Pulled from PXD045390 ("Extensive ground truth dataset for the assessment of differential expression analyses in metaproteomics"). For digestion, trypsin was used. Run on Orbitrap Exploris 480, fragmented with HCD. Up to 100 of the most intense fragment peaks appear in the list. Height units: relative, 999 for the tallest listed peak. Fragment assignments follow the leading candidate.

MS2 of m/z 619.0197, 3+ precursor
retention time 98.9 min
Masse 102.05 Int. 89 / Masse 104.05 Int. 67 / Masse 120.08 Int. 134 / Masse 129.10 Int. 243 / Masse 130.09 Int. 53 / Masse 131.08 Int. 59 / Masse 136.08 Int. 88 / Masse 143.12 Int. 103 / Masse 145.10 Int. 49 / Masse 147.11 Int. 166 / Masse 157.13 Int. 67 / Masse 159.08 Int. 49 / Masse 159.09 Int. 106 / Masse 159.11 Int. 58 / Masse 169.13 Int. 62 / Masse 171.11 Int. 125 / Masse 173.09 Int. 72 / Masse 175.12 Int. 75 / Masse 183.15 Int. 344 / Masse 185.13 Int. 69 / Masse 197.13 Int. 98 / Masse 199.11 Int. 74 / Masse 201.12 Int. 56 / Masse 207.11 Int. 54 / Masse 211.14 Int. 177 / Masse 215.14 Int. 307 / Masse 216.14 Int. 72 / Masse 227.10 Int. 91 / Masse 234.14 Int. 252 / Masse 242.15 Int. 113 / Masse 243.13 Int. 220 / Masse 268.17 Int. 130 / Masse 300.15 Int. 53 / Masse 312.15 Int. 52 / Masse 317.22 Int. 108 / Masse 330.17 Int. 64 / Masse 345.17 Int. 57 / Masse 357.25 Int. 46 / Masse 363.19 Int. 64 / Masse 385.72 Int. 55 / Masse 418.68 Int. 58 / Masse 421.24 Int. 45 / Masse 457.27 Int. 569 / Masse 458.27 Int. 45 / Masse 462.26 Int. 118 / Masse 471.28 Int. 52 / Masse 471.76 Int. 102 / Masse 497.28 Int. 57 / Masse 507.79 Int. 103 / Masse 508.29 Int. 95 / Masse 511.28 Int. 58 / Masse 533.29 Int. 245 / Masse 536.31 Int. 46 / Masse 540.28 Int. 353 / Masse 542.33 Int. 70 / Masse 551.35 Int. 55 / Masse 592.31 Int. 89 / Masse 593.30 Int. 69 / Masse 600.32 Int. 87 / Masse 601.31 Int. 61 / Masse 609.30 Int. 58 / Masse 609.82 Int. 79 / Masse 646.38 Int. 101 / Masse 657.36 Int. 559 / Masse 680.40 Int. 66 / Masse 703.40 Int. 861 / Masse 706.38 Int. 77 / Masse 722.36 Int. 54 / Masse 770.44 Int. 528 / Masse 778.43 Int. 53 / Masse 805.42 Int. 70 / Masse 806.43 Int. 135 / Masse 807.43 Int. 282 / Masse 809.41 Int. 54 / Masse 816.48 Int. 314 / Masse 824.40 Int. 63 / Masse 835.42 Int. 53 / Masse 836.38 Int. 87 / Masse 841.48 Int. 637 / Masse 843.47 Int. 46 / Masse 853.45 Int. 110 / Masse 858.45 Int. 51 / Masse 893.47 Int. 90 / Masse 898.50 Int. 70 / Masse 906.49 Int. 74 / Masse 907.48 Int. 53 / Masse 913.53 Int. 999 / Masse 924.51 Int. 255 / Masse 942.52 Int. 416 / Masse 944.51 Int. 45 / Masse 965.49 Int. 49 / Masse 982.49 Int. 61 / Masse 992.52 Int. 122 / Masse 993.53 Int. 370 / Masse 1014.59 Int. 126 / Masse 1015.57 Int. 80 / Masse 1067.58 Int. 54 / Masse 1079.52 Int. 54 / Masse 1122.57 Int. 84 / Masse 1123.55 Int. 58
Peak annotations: y1 +K 147.11; y2 +S 234.14; y3 +E 363.19; y4 +V 462.26; y5 +A 533.29; y6 +I 646.38; y7 +G 703.40; y8 +L 816.48; y9 +P 913.53; y9++ 457.27; y10 +T 1014.59; y10++ 507.79; b6 542.33; b7 +D 657.36; b8 +I 770.44; b8++ 385.72; b9 +A 841.48; b9++ 421.24; b10 +T 942.52; b10++ 471.76; y1-H2O 129.10; y1-NH3 130.09; y3-H2O 345.17; y3-H2O++ 173.09; b10-H2O 924.51; internal GT-CO 131.08; internal LG-CO 143.12; internal AL-CO 157.13; internal GT 159.08; internal LG 171.11; internal PL-CO 183.15; internal AL 185.13; internal TP 199.11; internal PL 211.14; internal GIA 242.15; internal PLG 268.17; internal LAD 300.15; E immonium 102.05
Assignment: KGTALADIATPLGIAVESK
Confidence: high
Modified residues: none; Mass error: -4.8 ppm; Share of listed intensity explained: 60%; Bond coverage: 13 of 18; Precursor neutral mass: 1854.037 Da